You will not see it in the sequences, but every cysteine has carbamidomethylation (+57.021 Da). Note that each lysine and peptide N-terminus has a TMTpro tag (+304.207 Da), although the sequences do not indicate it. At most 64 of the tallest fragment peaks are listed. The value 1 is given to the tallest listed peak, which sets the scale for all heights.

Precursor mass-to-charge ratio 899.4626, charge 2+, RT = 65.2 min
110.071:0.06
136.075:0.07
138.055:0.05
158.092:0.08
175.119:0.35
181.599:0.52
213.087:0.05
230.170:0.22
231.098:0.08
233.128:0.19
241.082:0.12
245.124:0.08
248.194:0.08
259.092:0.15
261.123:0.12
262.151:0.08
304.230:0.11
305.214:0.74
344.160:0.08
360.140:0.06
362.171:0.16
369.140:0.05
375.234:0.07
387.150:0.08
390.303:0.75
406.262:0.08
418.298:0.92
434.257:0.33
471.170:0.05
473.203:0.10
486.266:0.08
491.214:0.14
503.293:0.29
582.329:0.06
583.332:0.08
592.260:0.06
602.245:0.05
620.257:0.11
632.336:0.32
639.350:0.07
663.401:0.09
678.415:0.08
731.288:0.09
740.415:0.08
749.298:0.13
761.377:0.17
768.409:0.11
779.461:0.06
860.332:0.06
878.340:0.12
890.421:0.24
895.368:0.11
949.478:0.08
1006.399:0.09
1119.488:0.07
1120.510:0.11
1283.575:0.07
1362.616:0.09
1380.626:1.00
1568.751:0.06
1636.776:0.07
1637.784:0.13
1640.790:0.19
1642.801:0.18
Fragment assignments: y1 at 175.119; y2 at 262.151; y3 at 375.234; y4 at 503.293; y5 at 632.336; y6 at 761.377; y7 at 890.421; y9 at 1120.510; y10 at 1283.575; y11 at 1380.626; b1 at 418.298; b3 at 678.415; b4 at 779.461; y1-NH3 at 158.092; y2-NH3 at 245.124; y4-NH3 at 486.266; y11-H2O at 1362.616; a1 at 390.303; internal TE-H2O at 213.087; internal TE at 231.098; internal PY-CO at 233.128; internal EE-H2O at 241.082; internal EE at 259.092; internal PY at 261.123; internal PYT-H2O at 344.160; internal TEE at 360.140; internal PYT at 362.171; internal EEQ-H2O at 369.140; internal EEQ at 387.150; internal PYTE at 491.214; internal PYTEE at 620.257; internal PYTEEE at 749.298; immonium Y at 136.075; cleaved tag at 305.214
Top candidate: LPYTEEEEQLSR (0.99)
Formula: C72[13C]7H125N17[15N]2O28
Calculated mass: 1796.9117 Da
Share of listed intensity explained: 68%
Bond coverage: 11 of 11
Protein's organism: Mus musculus

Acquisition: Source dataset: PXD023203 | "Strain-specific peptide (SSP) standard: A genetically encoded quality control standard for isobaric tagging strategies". Sample organism: Mus musculus. The sample: material: liver; mixed channels: liver from 8 mouse strains (129S1/SvImJ, A/J, C57BL/6J, CAST/EiJ, NOD/ShiLtJ, NZO/HlLtJ, PWK/PhJ, WSB/EiJ). Proteins were subjected to digestion with trypsin. Fragmentation: HCD; instrument: Orbitrap Eclipse.